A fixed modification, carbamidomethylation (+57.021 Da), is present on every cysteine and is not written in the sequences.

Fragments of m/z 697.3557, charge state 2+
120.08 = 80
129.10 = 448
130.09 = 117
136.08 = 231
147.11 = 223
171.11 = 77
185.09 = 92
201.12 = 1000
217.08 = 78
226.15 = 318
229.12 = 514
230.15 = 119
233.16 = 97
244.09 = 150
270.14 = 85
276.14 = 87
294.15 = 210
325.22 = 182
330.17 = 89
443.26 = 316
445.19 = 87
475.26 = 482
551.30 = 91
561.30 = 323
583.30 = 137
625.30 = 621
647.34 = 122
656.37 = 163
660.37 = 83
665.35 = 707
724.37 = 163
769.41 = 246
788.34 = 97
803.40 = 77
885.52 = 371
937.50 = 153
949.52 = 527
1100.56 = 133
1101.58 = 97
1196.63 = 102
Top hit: DITDPKVPAYM[+15.9949]K
Estimated probability: 99%
Elemental formula: C62H100N14O20S
Explained intensity: 88%
Backbone bonds with an ion: 8 of 11
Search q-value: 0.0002
Neutral mass: 1392.697 Da
Residues whose order the peaks leave open: D1-I2, P5-K6, P8-A9
Annotated peaks:
- 147.11: y(1)
- 294.15: y(2)
- 625.30: y(5)
- 724.37: y(6)
- 949.52: y(8)
- 475.26: y(8)(2+)
- 583.30: y(10)(2+)
- 229.12: b(2)
- 330.17: b(3)
- 445.19: b(4)
- 769.41: b(7)
- 937.50: b(9)
- 1100.56: b(10)
- 129.10: y(1)-H2O
- 130.09: y(1)-NH3
- 230.15: y(2)-CH4SO
- 276.14: y(2)-H2O
- 561.30: y(5)-CH4SO
- 660.37: y(6)-CH4SO
- 885.52: y(8)-CH4SO
- 443.26: y(8)-CH4SO(2+)
- 551.30: y(10)-CH4SO(2+)
- 201.12: a(2)
- 665.35: prec-CH4SO(2+)
- 217.08: internal-TD
- 226.15: internal-PK
- 325.22: internal-PKV
- 656.37: internal-PKVPAY
- 136.08: Y immonium

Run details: Digestion: trypsin. How were the ions fragmented? By HCD.